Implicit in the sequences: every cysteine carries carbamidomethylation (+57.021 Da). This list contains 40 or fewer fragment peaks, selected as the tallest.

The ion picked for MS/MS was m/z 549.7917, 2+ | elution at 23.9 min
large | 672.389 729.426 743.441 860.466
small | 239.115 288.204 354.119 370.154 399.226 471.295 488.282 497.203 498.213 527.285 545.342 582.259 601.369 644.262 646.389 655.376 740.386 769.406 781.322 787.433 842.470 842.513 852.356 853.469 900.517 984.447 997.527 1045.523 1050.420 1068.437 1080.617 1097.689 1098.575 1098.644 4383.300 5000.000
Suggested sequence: THMGALAEIR - 0.99
PTMs: none; Formula: C46H79N15O14S; Mass error: +3.4 ppm; Matched intensity: 55%; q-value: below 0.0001; Observed mass: 1097.569 Da
Ions assigned:
b2: 239.115
y2: 288.204
b3: 370.154
y4: 488.282
b5: 498.213
y5: 601.369
y6-NH3: 655.376
y7: 729.426
y8: 860.466
y9: 997.527
prec: 1098.575

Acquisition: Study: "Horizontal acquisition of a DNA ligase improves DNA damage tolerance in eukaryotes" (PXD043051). The analysed material came from Adineta vaga. Sample conditions: material: whole animal soluble protein extract. The digest was prepared with trypsin. Measured on timsTOF Pro.